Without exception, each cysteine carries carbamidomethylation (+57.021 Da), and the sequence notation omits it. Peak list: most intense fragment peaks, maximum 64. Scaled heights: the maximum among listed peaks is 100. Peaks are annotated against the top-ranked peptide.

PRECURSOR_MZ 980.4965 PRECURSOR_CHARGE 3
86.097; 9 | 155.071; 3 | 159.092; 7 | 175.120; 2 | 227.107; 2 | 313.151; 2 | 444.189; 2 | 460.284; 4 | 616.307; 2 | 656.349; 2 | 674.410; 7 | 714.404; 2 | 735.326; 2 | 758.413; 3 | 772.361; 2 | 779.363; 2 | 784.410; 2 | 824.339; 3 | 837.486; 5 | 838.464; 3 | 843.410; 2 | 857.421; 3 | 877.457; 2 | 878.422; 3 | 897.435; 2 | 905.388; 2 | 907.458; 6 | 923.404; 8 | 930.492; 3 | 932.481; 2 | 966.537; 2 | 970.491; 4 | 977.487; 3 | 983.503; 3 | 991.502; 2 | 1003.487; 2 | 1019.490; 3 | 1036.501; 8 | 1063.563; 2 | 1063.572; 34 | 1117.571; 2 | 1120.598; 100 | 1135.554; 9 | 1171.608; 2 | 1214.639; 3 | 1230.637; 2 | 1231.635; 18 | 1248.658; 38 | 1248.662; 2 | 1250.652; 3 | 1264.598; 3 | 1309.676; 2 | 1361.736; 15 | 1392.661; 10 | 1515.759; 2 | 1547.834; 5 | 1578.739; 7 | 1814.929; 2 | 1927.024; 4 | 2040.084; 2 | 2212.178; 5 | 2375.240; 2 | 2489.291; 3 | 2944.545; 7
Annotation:
86.10,Imm-L/I
159.09,Imm-W
175.12,y1
313.15,b4-H2O
444.19,EQW internal
460.28,y4
674.41,y6
824.34,b8
837.49,y7
905.39,b9-H2O
923.40,b9
966.54,y8
1036.50,b10
1063.57,y9
1117.57,b11-H2O
1120.60,y10
1135.55,b11
1214.64,y21-H2O++
1230.64,y11-H2O
1231.64,y11-NH3
1248.66,y11
1264.60,b12
1361.74,y12
1392.66,b13
1547.83,y13
1578.74,b14
First choice: AASTYDSQVLVEQWIQGPEYTIATLR (0.99)
Modified residues: none
Molecular formula: C132H203N33O43
Calculated mass: 2938.4713 Da
Precursor mass error: -1.2 ppm
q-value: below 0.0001
Observed mass: 2938.468 Da

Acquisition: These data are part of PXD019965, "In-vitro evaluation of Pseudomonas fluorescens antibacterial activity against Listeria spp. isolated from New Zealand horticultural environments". This one is from Pseudomonas fluorescens. Pseudomonas fluorescens isolates from an apple packhouse that inhibit Listeria on solid media were profiled by whole-cell lysate proteomics to compare secretion system proteins, especially the type VI secretion system, among strains. Four strains were analysed. Sample details: material: cells; medium: BHI broth; time: 24 h growth; extract: whole-cell lysate, tryptic digest. Digestion: trypsin. Data acquired on TripleTOF 6600.